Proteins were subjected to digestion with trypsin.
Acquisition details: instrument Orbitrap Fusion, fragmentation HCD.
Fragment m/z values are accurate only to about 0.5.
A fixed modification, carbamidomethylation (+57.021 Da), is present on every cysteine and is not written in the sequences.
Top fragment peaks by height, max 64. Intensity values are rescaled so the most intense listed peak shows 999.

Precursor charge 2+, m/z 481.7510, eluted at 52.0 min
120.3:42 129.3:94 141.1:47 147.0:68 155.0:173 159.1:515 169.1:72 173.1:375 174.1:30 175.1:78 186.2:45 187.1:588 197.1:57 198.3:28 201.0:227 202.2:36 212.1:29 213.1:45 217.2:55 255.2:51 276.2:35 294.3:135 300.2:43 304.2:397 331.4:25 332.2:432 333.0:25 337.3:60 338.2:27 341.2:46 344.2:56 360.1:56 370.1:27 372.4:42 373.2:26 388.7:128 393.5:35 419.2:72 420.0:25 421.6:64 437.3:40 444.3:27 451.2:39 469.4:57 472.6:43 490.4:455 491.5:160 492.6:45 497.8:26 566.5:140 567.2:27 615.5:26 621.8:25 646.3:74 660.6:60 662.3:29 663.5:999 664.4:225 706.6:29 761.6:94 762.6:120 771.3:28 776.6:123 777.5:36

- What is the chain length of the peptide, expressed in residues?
  Number of residues: 8.

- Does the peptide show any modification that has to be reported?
  No, nothing to report.

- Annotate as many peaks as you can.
  175.1 y1 +R; 304.2 y2 +E; 419.2 y3 +D; 566.5 y4 +F; 663.5 y5 +P; 332.2 y5^2; 388.7 y6^2 +I; 187.1 b2 +SV; 300.2 b3 +I; 646.3 y5-NH3; 169.1 b2-H2O; 159.1 a2; 120.3 Imm-F; 420.0 y3 13C; 664.4 y5 13C

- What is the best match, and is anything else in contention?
  SVIPFDER [99%]

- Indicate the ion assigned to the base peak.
  The ion y5 accounts for m/z 663.5: the last 5 residues (PFDER), charge 1+.

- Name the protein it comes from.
  Branched-chain-amino-acid aminotransferase (ilvE, A0A1P8QTZ3), residues 2 to 9.

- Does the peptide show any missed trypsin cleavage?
  No missed sites.